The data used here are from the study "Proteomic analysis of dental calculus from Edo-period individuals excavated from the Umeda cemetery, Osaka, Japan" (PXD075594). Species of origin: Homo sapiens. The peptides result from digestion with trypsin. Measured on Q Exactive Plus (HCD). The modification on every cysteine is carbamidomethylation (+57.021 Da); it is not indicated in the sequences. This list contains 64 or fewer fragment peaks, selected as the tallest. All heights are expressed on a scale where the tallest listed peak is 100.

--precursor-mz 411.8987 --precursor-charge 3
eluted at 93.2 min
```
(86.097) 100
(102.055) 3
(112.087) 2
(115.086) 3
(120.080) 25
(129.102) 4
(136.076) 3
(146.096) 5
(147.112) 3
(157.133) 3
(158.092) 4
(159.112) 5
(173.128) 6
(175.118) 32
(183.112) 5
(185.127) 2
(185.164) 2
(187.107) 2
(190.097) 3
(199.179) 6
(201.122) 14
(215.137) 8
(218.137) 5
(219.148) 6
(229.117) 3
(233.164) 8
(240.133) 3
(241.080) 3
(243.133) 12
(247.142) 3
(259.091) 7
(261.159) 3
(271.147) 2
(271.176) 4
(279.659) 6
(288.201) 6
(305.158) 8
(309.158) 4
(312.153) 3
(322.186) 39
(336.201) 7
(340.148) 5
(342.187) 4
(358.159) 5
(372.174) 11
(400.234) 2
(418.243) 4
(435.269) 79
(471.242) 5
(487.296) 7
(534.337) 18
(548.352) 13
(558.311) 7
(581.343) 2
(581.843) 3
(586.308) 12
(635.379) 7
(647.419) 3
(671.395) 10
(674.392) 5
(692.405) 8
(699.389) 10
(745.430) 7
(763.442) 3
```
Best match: IQ(deam)EVAGSLIFR
Confidence: almost certain, 98%
Mods: deamidation on Q2
Chemical formula: C56H92N14O17
Theoretical neutral mass: 1232.6765 Da
Error: -1.8 ppm
Cleavages seen: 9 of 10
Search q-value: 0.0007
From protein: Resistin (RETN, Q9HD89)
Measured neutral mass: 1232.674 Da
Order not shown by the fragments: I1-Q2
Ion assignments:
imm. L/I	86.097
imm. E	102.055
imm. R-NH3	112.087
imm. F	120.080
y(1)-NH3	158.092
internal SL-CO	173.128
y(1)	175.118
internal SL-H2O	183.112
internal SL	201.122
a(2)	215.137
y(3)++	218.137
internal EV	229.117
internal IF-CO	233.164
internal Q(deam)E-H2O	241.080
b(2)	243.133
internal Q(deam)E	259.091
internal IF	261.159
y(2)-NH3	305.158
y(2)	322.186
internal Q(deam)EV-H2O	340.148
internal Q(deam)EV	358.159
b(3)	372.174
y(3)-NH3	418.243
y(3)	435.269
b(4)	471.242
y(4)	548.352
y(5)	635.379
y(6)-H2O	674.392
y(6)	692.405
y(7)-H2O	745.430
y(7)	763.442